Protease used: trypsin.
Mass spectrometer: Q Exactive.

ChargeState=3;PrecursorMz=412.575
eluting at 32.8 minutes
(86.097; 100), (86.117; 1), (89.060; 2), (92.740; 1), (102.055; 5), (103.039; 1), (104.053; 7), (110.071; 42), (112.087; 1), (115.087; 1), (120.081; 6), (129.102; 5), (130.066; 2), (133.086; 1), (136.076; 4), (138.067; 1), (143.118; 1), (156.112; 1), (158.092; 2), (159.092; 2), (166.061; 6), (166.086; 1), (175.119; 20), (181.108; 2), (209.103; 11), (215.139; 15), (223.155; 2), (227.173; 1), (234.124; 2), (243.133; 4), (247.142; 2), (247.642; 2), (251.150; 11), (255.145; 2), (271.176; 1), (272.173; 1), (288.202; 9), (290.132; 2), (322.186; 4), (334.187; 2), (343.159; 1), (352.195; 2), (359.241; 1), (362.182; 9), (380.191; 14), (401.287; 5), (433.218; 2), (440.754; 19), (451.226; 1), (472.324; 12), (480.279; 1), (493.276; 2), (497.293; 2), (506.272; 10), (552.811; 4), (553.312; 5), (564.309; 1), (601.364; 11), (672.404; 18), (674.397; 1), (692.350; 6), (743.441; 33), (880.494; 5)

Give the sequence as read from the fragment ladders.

The precursor at m/z 412.575 with charge 3+ has a neutral mass of 1234.703 Da.

The y ladder begins at 19.018 (water plus a proton) and is read from the C-terminus:
y1 175.119: +156.101 = R
y2 288.202: +113.083 = L/I
y3 401.287: +113.085 = L/I
y4 472.324: +71.037 = A
y5 601.364: +129.040 = E
y6 672.404: +71.040 = A
y7 743.441: +71.037 = A
y8 880.494: +137.053 = H
Last y ion to whole peptide (MH+): 355.22 = a gap, not read here

The b series goes from the N-terminus, and its starting value is a proton (1.007):
b2 243.133: +242.126 = a gap that may be E + L/I, or K + N (this step gives no order)
b4 493.276: +250.143 = a gap that may be H + L/I (this step gives no order)
b5 564.309: +71.033 = A

Across the two ladders, b 243.133 to the complement of y 880.494: 113.09 = L/I

From these steps alone: [242.126 Da]LHAAEALLR. Any L could be I.

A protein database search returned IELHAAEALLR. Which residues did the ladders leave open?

242.126 = IE (calculated 242.127)
Its calculated mass is 1234.703 Da, and the precursor gives 1234.703.

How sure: 99%
Assignments: imm. L/I (86.097); imm. E (102.055); imm. H (110.071); imm. R-17 (112.087); y1-17 (158.092); y1 (175.119); internal-HA-28 (181.108); internal-HA (209.103); a2 (215.139); internal-LH-28 (223.155); internal-LL (227.173); b2 (243.133); b4^2+ (247.142); internal-LH (251.150); y2-17 (271.176); y2 (288.202); internal-LHA (322.186); internal-AAEA (343.159); internal-ELH-18 (362.182); internal-ELH (380.191); y3 (401.287); y8^2+ (440.754); internal-ELHA (451.226); y4 (472.324); b4 (493.276); y9^2+ (497.293); y10-18^2+ (552.811); b5 (564.309); y5 (601.364); y6 (672.404); y7 (743.441); y8 (880.494)